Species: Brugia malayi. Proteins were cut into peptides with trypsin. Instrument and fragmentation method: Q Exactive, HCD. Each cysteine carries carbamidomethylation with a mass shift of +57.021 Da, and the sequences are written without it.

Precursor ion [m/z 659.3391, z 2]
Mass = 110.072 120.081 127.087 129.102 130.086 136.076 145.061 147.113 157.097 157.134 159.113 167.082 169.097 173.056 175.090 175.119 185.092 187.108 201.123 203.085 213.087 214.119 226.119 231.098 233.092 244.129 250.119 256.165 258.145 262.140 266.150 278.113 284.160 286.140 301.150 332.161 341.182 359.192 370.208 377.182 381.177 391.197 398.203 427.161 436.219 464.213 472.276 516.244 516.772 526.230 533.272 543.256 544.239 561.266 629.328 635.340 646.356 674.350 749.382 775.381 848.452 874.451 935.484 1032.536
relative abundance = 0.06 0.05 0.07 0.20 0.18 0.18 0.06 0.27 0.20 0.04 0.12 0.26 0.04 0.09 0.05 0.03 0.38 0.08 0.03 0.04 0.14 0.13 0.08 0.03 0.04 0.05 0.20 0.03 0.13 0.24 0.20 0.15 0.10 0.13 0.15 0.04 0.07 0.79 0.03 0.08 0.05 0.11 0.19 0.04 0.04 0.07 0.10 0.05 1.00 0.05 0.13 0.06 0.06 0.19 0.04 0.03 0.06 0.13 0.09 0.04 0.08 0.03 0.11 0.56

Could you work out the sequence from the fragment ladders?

Since the precursor at m/z 659.3391 has charge 2+, its neutral mass is 1316.664 Da.

The y series goes from the C-terminus, and its starting value is water plus a proton (19.018):
y1 147.113: +128.095 = K
y2 262.140: +115.027 = D
y3 359.192: +97.052 = P
y4 472.276: +113.084 = L/I
y5 635.340: +163.064 = Y
y6 749.382: +114.042 = N
y7 848.452: +99.070 = V
y8 935.484: +87.032 = S
y9 1032.536: +97.052 = P
Between the last y ion and the whole peptide (MH+): 285.13 = possibly E + R, or V + W (order not shown)

From the N-terminus, the b series, with one proton (1.007) as its origin:
b2 173.056: +172.049 = possibly D + G (order not shown)
b3 286.140: +113.084 = L/I

That gives (172.049 Da)LPSVNYLPDK; these steps do not settle the rest. I and L are not distinguished.

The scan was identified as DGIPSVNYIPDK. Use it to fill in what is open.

Gap 172.049 -> DG (172.048)
Peptide mass: 1316.661 Da (calculated).

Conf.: confident
Explained peaks: y1-H2O = 129.102 | y1-NH3 = 130.086 | imm Y = 136.076 | a2 = 145.061 | y1 = 147.113 | internal-PS-CO = 157.097 | internal-SV-CO = 159.113 | internal-PS-H2O = 167.082 | internal-SV-H2O = 169.097 | b2 = 173.056 | internal-PS = 185.092 | internal-SV = 187.108 | internal-PD = 213.087 | internal-VN = 214.119 | y2-H2O = 244.129 | internal-NY-CO = 250.119 | a3 = 258.145 | y2 = 262.140 | internal-PSV-H2O = 266.150 | internal-NY = 278.113 | internal-PSV = 284.160 | b3 = 286.140 | internal-SVN = 301.150 | y3-H2O = 341.182 | y3 = 359.192 | internal-VNY = 377.182 | internal-NYI = 391.197 | internal-PSVN = 398.203 | internal-SVNY = 464.213 | y4 = 472.276 | y9++ = 516.772 | internal-PSVNY = 561.266 | y5 = 635.340 | internal-PSVNYI = 674.350 | y6 = 749.382 | y7 = 848.452 | y8 = 935.484 | y9 = 1032.536